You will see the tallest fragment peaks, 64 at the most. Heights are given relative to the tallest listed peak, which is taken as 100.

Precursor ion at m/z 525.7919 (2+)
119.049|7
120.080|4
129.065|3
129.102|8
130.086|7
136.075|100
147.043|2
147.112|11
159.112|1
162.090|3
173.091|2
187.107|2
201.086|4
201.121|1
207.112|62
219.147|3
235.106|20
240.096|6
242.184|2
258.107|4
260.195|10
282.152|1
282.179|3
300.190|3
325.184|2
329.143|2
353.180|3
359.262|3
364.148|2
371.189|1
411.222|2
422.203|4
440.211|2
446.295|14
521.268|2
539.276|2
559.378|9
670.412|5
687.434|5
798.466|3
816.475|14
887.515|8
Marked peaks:
129.102: y1-H2O
130.086: y1-NH3
136.075: imm. Y
147.112: y1
159.112: internal SV-CO
173.091: internal AE-CO
187.107: internal SV
201.086: internal AE
201.121: internal IS
207.112: a2
235.106: b2
240.096: internal EQ-H2O
242.184: y2-H2O
258.107: internal EQ
260.195: y2
282.179: internal ISV-H2O
300.190: internal ISV
329.143: internal AEQ
353.180: internal EQI-H2O
359.262: y3
364.148: b3
371.189: internal EQI
446.295: y4
559.378: y5
670.412: y6-NH3
687.434: y6
798.466: y7-H2O
816.475: y7
887.515: y8
Proposed sequence: YAEQISVLK (very high)
Modifications: none
Molecular formula: C48H79N11O15
Monoisotopic mass: 1049.5757 Da
Precursor mass error: -6.1 ppm
Matched intensity: 89%
Bonds covered: 8 of 8
Protein match: Coiled-coil domain-containing protein 121 (CCDC121, Q6ZUS5)
Position in protein: 79-87
Observed mass: 1049.569 Da
Residues the ladder does not order: none

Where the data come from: The sample comes from Homo sapiens. Proteins were subjected to digestion with trypsin. Ion dissociation was performed by HCD.